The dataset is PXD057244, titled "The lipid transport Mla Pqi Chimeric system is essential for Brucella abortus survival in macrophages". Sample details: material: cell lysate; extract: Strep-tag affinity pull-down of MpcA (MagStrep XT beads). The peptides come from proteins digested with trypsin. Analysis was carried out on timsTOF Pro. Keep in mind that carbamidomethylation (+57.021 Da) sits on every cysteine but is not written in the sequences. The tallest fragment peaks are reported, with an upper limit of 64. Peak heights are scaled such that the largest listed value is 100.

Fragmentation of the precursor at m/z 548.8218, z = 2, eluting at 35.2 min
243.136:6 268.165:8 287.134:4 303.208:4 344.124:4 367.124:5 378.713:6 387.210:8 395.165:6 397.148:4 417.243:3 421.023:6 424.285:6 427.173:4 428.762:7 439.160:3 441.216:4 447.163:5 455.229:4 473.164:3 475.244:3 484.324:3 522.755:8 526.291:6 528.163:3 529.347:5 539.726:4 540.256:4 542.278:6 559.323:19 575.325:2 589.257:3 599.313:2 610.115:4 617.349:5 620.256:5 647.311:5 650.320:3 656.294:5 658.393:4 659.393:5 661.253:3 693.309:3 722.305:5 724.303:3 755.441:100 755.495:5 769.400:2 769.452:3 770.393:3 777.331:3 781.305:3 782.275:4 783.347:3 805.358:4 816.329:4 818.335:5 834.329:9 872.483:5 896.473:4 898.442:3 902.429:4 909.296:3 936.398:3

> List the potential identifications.
ELVPVAAIER [0.99]

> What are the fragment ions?
417.243 (y(3) +IER); 559.323 (y(5) +AA); 658.393 (y(6) +V); 755.441 (y(7) +P); 243.136 (b(2) +EL); 287.134 (y(2)-NH3); 268.165 (PVA internal)